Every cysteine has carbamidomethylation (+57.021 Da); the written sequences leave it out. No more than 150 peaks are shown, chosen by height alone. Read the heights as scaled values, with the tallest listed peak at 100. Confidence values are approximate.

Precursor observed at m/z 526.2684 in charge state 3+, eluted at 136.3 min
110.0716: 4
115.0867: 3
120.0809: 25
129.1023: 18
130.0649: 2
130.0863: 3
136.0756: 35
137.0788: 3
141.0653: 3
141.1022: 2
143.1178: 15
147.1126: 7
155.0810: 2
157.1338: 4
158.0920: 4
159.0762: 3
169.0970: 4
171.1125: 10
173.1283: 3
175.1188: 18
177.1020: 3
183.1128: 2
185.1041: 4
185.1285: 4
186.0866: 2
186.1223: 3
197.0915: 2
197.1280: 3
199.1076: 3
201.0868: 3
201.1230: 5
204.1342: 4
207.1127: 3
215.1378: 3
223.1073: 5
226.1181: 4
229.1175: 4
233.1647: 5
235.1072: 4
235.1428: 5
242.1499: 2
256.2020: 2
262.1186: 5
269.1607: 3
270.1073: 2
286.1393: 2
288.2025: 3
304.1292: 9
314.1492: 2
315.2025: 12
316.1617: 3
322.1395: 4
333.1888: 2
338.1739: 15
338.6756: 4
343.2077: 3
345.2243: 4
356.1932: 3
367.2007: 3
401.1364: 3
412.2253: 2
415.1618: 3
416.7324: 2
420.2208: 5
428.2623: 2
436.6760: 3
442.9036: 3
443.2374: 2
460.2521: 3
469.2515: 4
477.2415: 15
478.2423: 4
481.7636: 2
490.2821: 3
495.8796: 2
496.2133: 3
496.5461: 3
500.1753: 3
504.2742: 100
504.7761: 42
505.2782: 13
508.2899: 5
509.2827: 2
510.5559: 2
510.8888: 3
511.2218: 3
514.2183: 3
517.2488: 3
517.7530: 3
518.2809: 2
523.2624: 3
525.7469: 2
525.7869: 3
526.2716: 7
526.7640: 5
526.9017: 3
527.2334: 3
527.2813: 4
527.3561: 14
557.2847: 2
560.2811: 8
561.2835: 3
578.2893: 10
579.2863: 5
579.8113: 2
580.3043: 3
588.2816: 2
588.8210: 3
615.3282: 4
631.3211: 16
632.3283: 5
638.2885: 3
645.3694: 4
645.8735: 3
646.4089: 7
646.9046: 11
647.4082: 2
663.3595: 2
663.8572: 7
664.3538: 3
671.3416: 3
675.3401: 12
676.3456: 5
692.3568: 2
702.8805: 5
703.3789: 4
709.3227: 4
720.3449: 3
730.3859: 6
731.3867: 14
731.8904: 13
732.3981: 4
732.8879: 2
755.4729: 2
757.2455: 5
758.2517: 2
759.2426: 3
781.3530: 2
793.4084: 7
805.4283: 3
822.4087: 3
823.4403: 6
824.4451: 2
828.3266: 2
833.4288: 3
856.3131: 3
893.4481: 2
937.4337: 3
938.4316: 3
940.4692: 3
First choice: unidentified
Observed mass: 1575.783 Da

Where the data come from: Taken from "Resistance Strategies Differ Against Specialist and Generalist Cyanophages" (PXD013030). Conditions of this sample: organism: Synechococcus; treatment: uninfected. Digestion enzyme: trypsin. Fragmentation by HCD; spectra measured on Q Exactive.